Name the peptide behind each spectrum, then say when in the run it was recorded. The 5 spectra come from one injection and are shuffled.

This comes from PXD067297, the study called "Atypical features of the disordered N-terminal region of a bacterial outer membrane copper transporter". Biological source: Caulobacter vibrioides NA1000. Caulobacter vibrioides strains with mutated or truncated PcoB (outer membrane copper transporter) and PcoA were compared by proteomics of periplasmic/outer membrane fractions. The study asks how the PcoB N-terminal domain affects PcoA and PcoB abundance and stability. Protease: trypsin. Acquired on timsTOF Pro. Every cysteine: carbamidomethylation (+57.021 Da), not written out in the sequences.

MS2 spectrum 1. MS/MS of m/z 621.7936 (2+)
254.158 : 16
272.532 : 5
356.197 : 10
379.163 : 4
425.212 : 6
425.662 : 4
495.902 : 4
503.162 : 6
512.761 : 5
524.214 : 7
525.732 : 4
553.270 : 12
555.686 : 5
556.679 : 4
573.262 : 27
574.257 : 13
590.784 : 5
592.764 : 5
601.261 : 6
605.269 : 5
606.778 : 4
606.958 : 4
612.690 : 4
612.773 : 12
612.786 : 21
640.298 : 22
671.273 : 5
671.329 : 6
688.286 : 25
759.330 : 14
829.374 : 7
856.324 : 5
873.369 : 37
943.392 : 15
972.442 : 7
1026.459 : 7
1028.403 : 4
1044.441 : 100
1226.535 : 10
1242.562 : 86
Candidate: VVTN[+0.9840]GMSQYSR (prob. 0.95)
Peak annotations:
425.212,y3
553.270,y4
612.786,precursor-18^2
640.298,y5
943.392,y8
1044.441,y9
Recorded at 17.8 min

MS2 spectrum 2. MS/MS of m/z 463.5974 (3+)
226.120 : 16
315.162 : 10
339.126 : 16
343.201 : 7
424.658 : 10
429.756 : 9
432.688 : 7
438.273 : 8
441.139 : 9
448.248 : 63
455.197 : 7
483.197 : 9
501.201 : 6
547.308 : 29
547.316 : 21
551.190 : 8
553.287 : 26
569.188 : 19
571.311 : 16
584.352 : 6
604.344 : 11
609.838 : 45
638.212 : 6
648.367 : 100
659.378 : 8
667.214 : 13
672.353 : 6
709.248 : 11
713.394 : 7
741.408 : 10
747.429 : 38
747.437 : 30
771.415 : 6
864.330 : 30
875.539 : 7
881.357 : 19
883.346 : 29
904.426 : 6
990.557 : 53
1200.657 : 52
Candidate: AVEVDKVTVTATR (prob. 0.99)
Peak annotations:
429.756,y8-17^2
438.273,y8^2
448.248,y4
547.316,y5
609.838,y11^2
648.367,y6
659.378,y12^2
741.408,b7
747.437,y7
875.539,y8
990.557,y9
1200.657,y11-18
Recorded at 22.3 min

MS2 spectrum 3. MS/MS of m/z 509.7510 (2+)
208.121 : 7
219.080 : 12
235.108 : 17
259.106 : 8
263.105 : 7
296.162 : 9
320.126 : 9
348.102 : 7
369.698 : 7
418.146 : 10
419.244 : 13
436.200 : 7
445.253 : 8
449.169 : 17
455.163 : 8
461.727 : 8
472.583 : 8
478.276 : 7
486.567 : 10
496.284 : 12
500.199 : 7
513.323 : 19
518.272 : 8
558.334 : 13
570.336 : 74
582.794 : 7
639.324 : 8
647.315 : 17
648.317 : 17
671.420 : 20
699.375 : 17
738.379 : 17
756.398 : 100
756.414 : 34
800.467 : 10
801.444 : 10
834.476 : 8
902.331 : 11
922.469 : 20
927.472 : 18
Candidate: N[+0.9840]FGEGPIQR (prob. 0.95)
Peak annotations:
235.108,a2
263.105,b2
320.126,b3
369.698,y7-18^2
449.169,b4
496.284,y4-17
513.323,y4
570.336,y5
699.375,y6
738.379,y7-18
756.398,y7
Recorded at 25.8 min

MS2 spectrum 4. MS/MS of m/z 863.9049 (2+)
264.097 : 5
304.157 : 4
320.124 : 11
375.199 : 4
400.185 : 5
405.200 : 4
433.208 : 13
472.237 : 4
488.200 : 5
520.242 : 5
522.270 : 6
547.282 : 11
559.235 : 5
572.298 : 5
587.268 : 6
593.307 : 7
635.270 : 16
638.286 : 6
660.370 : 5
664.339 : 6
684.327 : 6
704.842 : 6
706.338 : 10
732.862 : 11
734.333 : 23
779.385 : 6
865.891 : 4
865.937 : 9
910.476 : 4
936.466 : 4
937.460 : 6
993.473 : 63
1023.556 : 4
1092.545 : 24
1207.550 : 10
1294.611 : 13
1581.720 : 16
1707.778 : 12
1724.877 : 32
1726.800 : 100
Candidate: FDGLSDVGASNAAFAER (prob. 0.99)
Peak annotations:
304.157,y2
320.124,b3
375.199,y3
433.208,b4
520.242,b5
522.270,y4
593.307,y5
635.270,b6
664.339,y6
706.338,a7
732.862,y15^2
734.333,b7
936.466,y9
993.473,y10
1092.545,y11
1207.550,y12
1294.611,y13
1726.800,precursor
Recorded at 36.4 min

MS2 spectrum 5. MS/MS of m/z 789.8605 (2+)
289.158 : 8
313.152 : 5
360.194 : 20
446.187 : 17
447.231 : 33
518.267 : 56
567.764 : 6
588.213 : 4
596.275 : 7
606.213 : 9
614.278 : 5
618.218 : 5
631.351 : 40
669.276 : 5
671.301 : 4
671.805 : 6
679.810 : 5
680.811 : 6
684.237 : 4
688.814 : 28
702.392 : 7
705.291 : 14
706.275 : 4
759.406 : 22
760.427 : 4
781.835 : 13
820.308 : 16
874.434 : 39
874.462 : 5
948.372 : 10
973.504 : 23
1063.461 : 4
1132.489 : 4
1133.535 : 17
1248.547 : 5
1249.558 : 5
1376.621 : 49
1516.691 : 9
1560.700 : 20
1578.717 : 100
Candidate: TTQDCVDGAIASANR (prob. 0.99)
Peak annotations:
289.158,y2
313.152,b3-18
360.194,y3
446.187,b4
447.231,y4
518.267,y5
588.213,b5-18
606.213,b5
631.351,y6
679.810,y13-18^2
688.814,y13^2
702.392,y7
705.291,b6
759.406,y8
820.308,b7
874.434,y9
948.372,b9
973.504,y10
1132.489,b11
1133.535,y11
1248.547,y12
1249.558,y12 M+1
1376.621,y13
1578.717,precursor
Recorded at 21.7 min